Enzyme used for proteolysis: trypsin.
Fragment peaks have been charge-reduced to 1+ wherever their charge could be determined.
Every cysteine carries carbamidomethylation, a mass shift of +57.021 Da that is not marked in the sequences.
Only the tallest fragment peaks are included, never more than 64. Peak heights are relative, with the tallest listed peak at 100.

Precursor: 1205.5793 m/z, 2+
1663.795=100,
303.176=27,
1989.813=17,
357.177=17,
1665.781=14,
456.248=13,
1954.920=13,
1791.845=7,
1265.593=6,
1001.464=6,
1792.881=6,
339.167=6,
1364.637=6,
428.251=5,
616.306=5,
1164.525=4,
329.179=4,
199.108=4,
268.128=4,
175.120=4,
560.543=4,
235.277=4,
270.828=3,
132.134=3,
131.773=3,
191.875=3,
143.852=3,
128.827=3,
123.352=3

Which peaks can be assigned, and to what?
- y1, 175.120
- b2, 199.108
- b3-H2O, 268.128
- y2, 303.176
- b4-H2O, 339.167
- b4, 357.177
- a5, 428.251
- b5, 456.248
- y5, 616.306
- y8, 1001.464
- y9, 1164.525
- y10, 1265.593
- y11, 1364.637
- y14, 1663.795
- y15, 1791.845
- y16, 1954.920

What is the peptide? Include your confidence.
PTSAVYQPTTVTYEQQPTDQR
Chance of being right: 0.99
Alternatives: none found

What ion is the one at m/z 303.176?
The annotation at m/z 303.176 is y2, which stands for the last 2 residues (QR), charge 1+.

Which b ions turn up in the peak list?
b2, b4 and b5.

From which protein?
SFRICE_006604 (LOC118264127, A0A2H1VC08, Spodoptera frugiperda), residues 2 to 22 (other genes whose proteins hold it: 1).